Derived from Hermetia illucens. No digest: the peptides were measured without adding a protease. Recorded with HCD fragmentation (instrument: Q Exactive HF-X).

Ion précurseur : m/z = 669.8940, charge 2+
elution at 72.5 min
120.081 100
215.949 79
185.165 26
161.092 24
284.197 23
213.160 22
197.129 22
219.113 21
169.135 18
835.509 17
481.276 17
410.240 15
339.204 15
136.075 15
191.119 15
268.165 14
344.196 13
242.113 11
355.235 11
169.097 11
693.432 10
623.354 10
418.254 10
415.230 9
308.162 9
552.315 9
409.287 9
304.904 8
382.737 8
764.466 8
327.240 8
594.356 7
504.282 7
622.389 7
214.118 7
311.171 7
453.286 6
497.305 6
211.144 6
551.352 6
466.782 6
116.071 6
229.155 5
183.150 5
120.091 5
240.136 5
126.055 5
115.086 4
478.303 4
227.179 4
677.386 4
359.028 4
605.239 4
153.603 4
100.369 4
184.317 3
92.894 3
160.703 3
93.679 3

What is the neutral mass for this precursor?
The value is 1337.773 Da, the product of (m/z − 1.00728) and 2.

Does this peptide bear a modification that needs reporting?
None to report.

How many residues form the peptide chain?
Number of residues: 15.

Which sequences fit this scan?
1) LVAAPVAAAAPVFAA, probability 99%

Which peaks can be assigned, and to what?
immonium F 120.081, y2 161.092, a2 185.165, b2 213.160, AAA internal 214.118, AAP internal 240.136, APV internal 268.165, b3 284.197, y3 308.162, AAAP internal 311.171, a4 327.240, VAAP internal 339.204, PVF internal 344.196, b4 355.235, PVAAA internal 410.240, PVAAAA internal 481.276, y5 504.282, b6 551.352, b7 622.389, b8 693.432, b9 764.466, b10 835.509

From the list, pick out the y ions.
y2, y3 and y5.

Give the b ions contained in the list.
b2, b3, b4, b6, b7, b8, b9 and b10.

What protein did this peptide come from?
Larval cuticle protein A2B (HERILL_LOCUS6310, A0A7R8YT67), residues 91 to 105.

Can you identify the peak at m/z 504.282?
Assignment for m/z 504.282: y5, i.e. the last 5 residues (PVFAA), charge 1+.